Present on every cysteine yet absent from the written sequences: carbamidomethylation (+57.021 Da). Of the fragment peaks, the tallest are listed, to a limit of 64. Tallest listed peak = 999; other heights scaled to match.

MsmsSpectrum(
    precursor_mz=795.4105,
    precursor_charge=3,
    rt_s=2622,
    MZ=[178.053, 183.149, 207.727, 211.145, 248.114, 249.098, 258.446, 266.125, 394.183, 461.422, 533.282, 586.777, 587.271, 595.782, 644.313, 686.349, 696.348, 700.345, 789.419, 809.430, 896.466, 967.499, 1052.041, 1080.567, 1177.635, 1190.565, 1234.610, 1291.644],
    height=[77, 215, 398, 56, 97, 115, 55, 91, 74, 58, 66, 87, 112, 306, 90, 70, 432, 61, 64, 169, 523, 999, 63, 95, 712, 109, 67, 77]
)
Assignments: 533.282 y4, 696.348 y5, 809.430 y6, 896.466 y7, 967.499 y8, 1177.635 y10, 266.125 b2, 394.183 b3, 248.114 b2-H2O, 249.098 b2-NH3, 595.782 b11-NH3++, 644.313 b12-NH3++, 183.149 internal-PI-CO, 211.145 internal-PI
Top candidate: QHQQGKPTSTNPIASIYAWTR
Conf.: 90%
Modified residues: none
Calculated mass: 2383.2033 Da
Precursor mass error: +2.7 ppm
Bonds covered: 8 of 20
Protein: Isocitrate dehydrogenase [NADP] (RAM_04255, A0A9R0U699)

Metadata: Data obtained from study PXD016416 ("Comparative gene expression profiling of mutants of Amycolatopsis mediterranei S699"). Derived from Amycolatopsis mediterranei S699. Sample details: material: cells. Proteins were proteolysed with trypsin. Spectrometer: Q Exactive.